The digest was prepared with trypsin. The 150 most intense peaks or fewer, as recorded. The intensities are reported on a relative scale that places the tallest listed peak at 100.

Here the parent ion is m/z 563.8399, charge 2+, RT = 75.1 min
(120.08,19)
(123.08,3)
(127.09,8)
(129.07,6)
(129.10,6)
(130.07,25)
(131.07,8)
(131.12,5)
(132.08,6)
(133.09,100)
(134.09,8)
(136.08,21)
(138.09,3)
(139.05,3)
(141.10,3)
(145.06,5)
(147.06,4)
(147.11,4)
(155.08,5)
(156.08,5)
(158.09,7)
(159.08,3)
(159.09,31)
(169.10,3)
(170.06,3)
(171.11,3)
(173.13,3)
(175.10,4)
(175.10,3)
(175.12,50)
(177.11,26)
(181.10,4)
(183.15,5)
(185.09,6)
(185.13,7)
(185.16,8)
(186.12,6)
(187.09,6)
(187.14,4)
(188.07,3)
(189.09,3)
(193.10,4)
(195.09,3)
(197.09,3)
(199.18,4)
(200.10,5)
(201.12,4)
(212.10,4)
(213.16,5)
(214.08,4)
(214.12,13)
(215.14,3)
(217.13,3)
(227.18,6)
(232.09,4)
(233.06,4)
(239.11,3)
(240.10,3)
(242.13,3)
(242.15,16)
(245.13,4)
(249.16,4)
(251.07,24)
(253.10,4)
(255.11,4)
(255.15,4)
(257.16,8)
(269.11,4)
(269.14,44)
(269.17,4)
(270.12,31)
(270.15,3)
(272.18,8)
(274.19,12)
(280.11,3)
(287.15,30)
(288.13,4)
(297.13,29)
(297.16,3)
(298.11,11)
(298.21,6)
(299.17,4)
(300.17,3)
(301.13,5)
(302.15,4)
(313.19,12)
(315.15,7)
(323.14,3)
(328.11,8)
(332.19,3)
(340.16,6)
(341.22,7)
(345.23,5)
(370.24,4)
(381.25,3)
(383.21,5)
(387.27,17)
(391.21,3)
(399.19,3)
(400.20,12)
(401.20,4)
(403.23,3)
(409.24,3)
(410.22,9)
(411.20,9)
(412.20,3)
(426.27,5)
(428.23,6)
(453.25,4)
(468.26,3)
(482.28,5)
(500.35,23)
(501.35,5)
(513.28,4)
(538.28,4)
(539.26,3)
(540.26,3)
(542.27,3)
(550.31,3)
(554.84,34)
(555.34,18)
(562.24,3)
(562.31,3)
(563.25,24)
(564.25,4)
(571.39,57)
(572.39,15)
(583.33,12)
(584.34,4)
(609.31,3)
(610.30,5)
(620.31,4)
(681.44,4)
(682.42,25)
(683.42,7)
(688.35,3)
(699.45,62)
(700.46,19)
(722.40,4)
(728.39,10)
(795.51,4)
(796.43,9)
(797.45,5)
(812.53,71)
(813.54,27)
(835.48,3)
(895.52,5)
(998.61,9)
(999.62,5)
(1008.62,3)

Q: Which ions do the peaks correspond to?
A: 158.09 (y1-NH3), 159.09 (immonium W), 175.12 (y1), 185.13 (int. AL), 185.16 (int. LV-CO), 199.18 (int. LL-CO), 200.10 (int. QA), 213.16 (int. LV), 227.18 (int. LL), 242.15 (int. LQ), 257.16 (y2-NH3), 272.18 (int. WL-CO), 274.19 (y2), 287.15 (a2), 297.13 (b2-H2O), 298.11 (b2-NH3), 298.21 (int. ALL), 300.17 (int. WL), 313.19 (int. LQA), 315.15 (b2), 370.24 (y3-NH3), 387.27 (y3), 410.22 (b3-H2O), 411.20 (b3-NH3), 412.20 (b3-NH3 M+1), 428.23 (b3), 500.35 (y4), 501.35 (y4 M+1), 538.28 (b4-H2O), 539.26 (b4-NH3), 554.84 (parent-H2O++), 555.34 (parent-H2O++ M+1), 571.39 (y5), 572.39 (y5 M+1), 609.31 (b5-H2O), 610.30 (b5-NH3), 682.42 (y6-NH3), 683.42 (y6-NH3 M+1), 699.45 (y6), 700.46 (y6 M+1), 722.40 (b6-H2O), 795.51 (y7-NH3), 812.53 (y7), 813.54 (y7 M+1), 835.48 (b7-H2O), 998.61 (y8), 999.62 (y8 M+1)

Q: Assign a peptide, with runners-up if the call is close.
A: QWLQALLVR
Probability: 99%

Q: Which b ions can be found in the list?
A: b2 and b3.

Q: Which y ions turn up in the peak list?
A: y1, y2, y3, y4, y5, y6, y7 and y8.